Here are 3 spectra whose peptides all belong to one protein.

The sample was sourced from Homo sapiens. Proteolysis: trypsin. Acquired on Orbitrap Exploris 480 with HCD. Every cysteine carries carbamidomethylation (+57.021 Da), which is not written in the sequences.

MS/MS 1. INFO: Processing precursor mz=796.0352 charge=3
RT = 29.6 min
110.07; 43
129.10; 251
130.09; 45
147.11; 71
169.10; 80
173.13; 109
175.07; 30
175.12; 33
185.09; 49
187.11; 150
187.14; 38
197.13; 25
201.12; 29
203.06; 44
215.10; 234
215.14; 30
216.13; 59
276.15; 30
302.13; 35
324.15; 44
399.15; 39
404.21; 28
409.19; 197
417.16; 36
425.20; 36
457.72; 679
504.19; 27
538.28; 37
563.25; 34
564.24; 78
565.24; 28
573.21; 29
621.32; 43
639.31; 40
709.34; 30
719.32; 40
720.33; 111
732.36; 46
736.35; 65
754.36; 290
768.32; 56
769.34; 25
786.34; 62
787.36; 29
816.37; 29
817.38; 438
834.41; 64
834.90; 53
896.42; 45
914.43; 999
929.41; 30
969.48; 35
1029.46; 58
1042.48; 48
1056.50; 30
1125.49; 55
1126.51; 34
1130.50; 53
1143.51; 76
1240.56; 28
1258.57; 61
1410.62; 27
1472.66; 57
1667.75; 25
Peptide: VDSDSSKPPETLTDPPGVCQEK 99%
Fragment annotation:
110.07; 43 <none>
129.10; 251 <y(1)-H2O>
130.09; 45 <y(1)-NH3>
147.11; 71 <y(1)>
169.10; 80 <none>
173.13; 109 <none>
175.07; 30 <int. SS>
175.12; 33 <none>
185.09; 49 <none>
187.11; 150 <a(2)>
187.14; 38 <int. TL-CO>
197.13; 25 <int. TL-H2O>
201.12; 29 <none>
203.06; 44 <int. DS>
215.10; 234 <b(2)>
215.14; 30 <int. TL>
216.13; 59 <int. SK>
276.15; 30 <y(2)>
302.13; 35 <b(3)>
324.15; 44 <int. PPE>
399.15; 39 <b(4)-H2O>
404.21; 28 <y(3)>
409.19; 197 <y(7)++>
417.16; 36 <b(4)>
425.20; 36 <int. PPET>
457.72; 679 <y(8)++>
504.19; 27 <b(5)>
538.28; 37 <int. PPETL>
563.25; 34 <b(11)-H2O++>
564.24; 78 <y(4)>
565.24; 28 <none>
573.21; 29 <b(6)-H2O>
621.32; 43 <none>
639.31; 40 <none>
709.34; 30 <none>
719.32; 40 <b(7)>
720.33; 111 <y(6)>
732.36; 46 <none>
736.35; 65 <none>
754.36; 290 <none>
768.32; 56 <none>
769.34; 25 <none>
786.34; 62 <none>
787.36; 29 <none>
816.37; 29 <b(8)>
817.38; 438 <y(7)>
834.41; 64 <none>
834.90; 53 <none>
896.42; 45 <y(8)-H2O>
914.43; 999 <y(8)>
929.41; 30 <none>
969.48; 35 <none>
1029.46; 58 <y(9)>
1042.48; 48 <none>
1056.50; 30 <none>
1125.49; 55 <b(11)-H2O>
1126.51; 34 <none>
1130.50; 53 <y(10)>
1143.51; 76 <b(11)>
1240.56; 28 <none>
1258.57; 61 <none>
1410.62; 27 <none>
1472.66; 57 <b(14)>
1667.75; 25 <none>

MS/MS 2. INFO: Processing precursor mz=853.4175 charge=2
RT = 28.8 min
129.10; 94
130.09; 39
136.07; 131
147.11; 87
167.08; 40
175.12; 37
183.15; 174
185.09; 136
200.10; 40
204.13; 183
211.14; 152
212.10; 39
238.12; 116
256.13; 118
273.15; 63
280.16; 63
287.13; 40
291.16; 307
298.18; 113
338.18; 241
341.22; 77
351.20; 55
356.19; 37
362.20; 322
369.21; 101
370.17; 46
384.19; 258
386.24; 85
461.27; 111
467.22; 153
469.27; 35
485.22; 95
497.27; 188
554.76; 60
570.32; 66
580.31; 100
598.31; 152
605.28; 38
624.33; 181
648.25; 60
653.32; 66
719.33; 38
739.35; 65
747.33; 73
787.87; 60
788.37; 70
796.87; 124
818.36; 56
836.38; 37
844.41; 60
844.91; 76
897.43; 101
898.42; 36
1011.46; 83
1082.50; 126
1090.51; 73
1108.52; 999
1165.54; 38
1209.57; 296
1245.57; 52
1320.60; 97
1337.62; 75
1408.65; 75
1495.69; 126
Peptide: LPSAQTPNGTDYVASGK 99%
Fragment annotation:
129.10; 94 <y(1)-H2O>
130.09; 39 <y(1)-NH3>
136.07; 131 <immonium Y>
147.11; 87 <y(1)>
167.08; 40 <int. PS-H2O>
175.12; 37 <none>
183.15; 174 <a(2)>
185.09; 136 <int. PS>
200.10; 40 <int. AQ>
204.13; 183 <y(2)>
211.14; 152 <b(2)>
212.10; 39 <int. PN>
238.12; 116 <int. PSA-H2O>
256.13; 118 <int. PSA>
273.15; 63 <y(3)-H2O>
280.16; 63 <b(3)-H2O>
287.13; 40 <int. SAQ>
291.16; 307 <y(3)>
298.18; 113 <b(3)>
338.18; 241 <none>
341.22; 77 <a(4)>
351.20; 55 <b(4)-H2O>
356.19; 37 <none>
362.20; 322 <y(4)>
369.21; 101 <b(4)>
370.17; 46 <int. TPNG>
384.19; 258 <int. PSAQ>
386.24; 85 <none>
461.27; 111 <y(5)>
467.22; 153 <none>
469.27; 35 <a(5)>
485.22; 95 <none>
497.27; 188 <b(5)>
554.76; 60 <y(11)++>
570.32; 66 <a(6)>
580.31; 100 <b(6)-H2O>
598.31; 152 <b(6)>
605.28; 38 <y(12)++>
624.33; 181 <y(6)>
648.25; 60 <int. PNGTDY>
653.32; 66 <none>
719.33; 38 <none>
739.35; 65 <y(7)>
747.33; 73 <none>
787.87; 60 <y(16)-H2O++>
788.37; 70 <y(16)-NH3++>
796.87; 124 <y(16)++>
818.36; 56 <none>
836.38; 37 <none>
844.41; 60 <parent-H2O++>
844.91; 76 <parent-NH3++>
897.43; 101 <y(9)>
898.42; 36 <none>
1011.46; 83 <y(10)>
1082.50; 126 <b(11)>
1090.51; 73 <y(11)-H2O>
1108.52; 999 <y(11)>
1165.54; 38 <none>
1209.57; 296 <y(12)>
1245.57; 52 <b(12)>
1320.60; 97 <y(13)-NH3>
1337.62; 75 <y(13)>
1408.65; 75 <y(14)>
1495.69; 126 <y(15)>

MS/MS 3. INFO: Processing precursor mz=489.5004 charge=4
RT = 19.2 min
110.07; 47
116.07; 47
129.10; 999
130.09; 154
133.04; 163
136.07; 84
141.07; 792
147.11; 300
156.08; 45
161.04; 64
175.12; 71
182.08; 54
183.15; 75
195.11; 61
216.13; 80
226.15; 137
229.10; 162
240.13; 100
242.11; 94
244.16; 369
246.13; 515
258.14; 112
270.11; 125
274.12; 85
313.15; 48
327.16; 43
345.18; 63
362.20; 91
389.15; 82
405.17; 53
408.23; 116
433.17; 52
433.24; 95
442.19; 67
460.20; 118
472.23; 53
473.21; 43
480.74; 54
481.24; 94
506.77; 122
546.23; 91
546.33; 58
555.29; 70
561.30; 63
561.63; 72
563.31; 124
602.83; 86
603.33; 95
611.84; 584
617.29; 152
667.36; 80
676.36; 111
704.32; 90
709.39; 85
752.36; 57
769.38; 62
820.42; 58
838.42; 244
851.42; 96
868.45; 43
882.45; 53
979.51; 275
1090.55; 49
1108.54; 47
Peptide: CIDSKEPIERPEEKPK 99%
Fragment annotation:
110.07; 47 <none>
116.07; 47 <none>
129.10; 999 <y(1)-H2O>
130.09; 154 <y(1)-NH3>
133.04; 163 <a(1)>
136.07; 84 <none>
141.07; 792 <none>
147.11; 300 <y(1)>
156.08; 45 <none>
161.04; 64 <none>
175.12; 71 <none>
182.08; 54 <none>
183.15; 75 <none>
195.11; 61 <none>
216.13; 80 <none>
226.15; 137 <y(2)-H2O>
229.10; 162 <none>
240.13; 100 <none>
242.11; 94 <none>
244.16; 369 <y(2)>
246.13; 515 <a(2)>
258.14; 112 <none>
270.11; 125 <none>
274.12; 85 <b(2)>
313.15; 48 <none>
327.16; 43 <int. SKE-H2O>
345.18; 63 <int. SKE>
362.20; 91 <none>
389.15; 82 <b(3)>
405.17; 53 <none>
408.23; 116 <y(10)+++>
433.17; 52 <none>
433.24; 95 <none>
442.19; 67 <none>
460.20; 118 <int. DSKE>
472.23; 53 <b(8)++>
473.21; 43 <none>
480.74; 54 <none>
481.24; 94 <none>
506.77; 122 <y(8)++>
546.23; 91 <none>
546.33; 58 <none>
555.29; 70 <none>
561.30; 63 <y(14)+++>
561.63; 72 <y(14)+++ 13C>
563.31; 124 <y(9)++>
602.83; 86 <y(10)-H2O++>
603.33; 95 <y(10)-H2O++ 13C>
611.84; 584 <y(10)++>
617.29; 152 <none>
667.36; 80 <y(11)-H2O++>
676.36; 111 <y(11)++>
704.32; 90 <none>
709.39; 85 <none>
752.36; 57 <none>
769.38; 62 <none>
820.42; 58 <none>
838.42; 244 <none>
851.42; 96 <none>
868.45; 43 <none>
882.45; 53 <none>
979.51; 275 <none>
1090.55; 49 <none>
1108.54; 47 <none>

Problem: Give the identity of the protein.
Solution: Protein PRRC2C (PRRC2C, Q9Y520).